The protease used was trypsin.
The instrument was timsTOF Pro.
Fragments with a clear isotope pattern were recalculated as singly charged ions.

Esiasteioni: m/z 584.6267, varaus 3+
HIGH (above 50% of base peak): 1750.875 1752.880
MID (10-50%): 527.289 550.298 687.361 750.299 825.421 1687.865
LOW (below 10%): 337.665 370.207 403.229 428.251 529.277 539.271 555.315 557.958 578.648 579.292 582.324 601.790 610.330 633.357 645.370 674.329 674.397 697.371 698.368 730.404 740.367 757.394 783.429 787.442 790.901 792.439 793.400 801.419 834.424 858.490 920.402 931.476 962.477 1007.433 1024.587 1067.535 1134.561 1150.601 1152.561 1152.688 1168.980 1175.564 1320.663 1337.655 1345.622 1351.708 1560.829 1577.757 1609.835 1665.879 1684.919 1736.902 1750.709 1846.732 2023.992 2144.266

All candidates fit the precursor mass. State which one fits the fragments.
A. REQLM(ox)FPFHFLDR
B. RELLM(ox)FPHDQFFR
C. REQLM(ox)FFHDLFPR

Candidate A.

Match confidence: firm
Annotated peaks: [(403.23, "y3"), (550.30, "y4"), (687.36, "y5"), (834.42, "y6"), (931.48, "y7"), (527.29, "b4"), (674.33, "b5"), (337.67, "b5^2+"), (601.79, "b9^2+"), (1577.76, "b12"), (1320.66, "y10-H2O"), (610.33, "b5-CH4SO"), (757.39, "b6-CH4SO")]